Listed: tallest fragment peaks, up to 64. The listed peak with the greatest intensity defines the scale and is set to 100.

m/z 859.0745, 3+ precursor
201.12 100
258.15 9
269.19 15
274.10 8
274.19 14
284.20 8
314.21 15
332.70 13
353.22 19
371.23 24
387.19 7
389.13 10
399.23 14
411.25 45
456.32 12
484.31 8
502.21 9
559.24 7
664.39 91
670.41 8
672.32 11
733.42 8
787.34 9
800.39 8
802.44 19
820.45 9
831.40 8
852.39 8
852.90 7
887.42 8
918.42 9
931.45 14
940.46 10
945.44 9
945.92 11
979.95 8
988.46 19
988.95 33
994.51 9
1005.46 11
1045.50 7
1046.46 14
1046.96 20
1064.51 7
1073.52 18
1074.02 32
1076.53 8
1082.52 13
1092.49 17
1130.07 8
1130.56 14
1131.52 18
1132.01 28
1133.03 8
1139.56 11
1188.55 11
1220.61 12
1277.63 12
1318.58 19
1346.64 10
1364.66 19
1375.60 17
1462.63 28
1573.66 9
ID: SLLGLDSGELQSGPESSSS[Phospho]PGVHVR
How sure: 98%
Other possibilities: nothing close
PTMs: phosphorylation on S19 | Elemental formula: C104H172N31O43P | Precursor error: +2.1 ppm | Bond coverage: 17 of 24 | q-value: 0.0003 | Protein: Tuberin (TSC2, P49815) | Stretches of unproven order: S1-L2, G8-E9, L10-Q11, P14-E15, P20-V22, V24-R25
Annotation: 201.12 b2, 664.39 y6, 411.25 y3, 988.95 y19++, 1462.63 y14, 371.23 b4, 1046.96 y20++ isotope, 1364.66 y14-H3PO4, 1318.58 y12, 353.22 b4-H2O, 1131.52 y22++, 1375.60 y13, 1092.49 y10, 314.21 b3, 1046.46 y20++, 399.23 int. LGLD, 274.19 y2, 1082.52 y22-H3PO4++, 332.70 y6++, 456.32 a5, 1277.63 y13-H3PO4, 1220.61 y12-H3PO4, 1005.46 y9, 389.13 int. DSGE, 918.42 y8, 994.51 y10-H3PO4, 820.45 y8-H3PO4, 1573.66 y15-NH3, 945.44 y18++, 787.34 y15-NH3++, 284.20 int. LLG, 852.39 y16++, 979.95 y19-H2O++, 831.40 y7, 274.10 int. SGE, 733.42 y7-H3PO4, 484.31 b5, 387.19 int. SGEL

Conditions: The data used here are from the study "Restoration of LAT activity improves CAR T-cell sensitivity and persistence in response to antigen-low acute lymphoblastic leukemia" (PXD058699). Taxon: Homo sapiens. Sample details: strain: Jurkat (CD22BBz CAR clone) co-incubated with NALM6; material: cells; time: 15 min co-incubation; extract: phosphopeptides (TiO2 and Fe-NTA enrichment); fraction: high pH fraction 11. enzyme=trypsin. MS2 spectra: HCD, acquired on Q Exactive HF-X.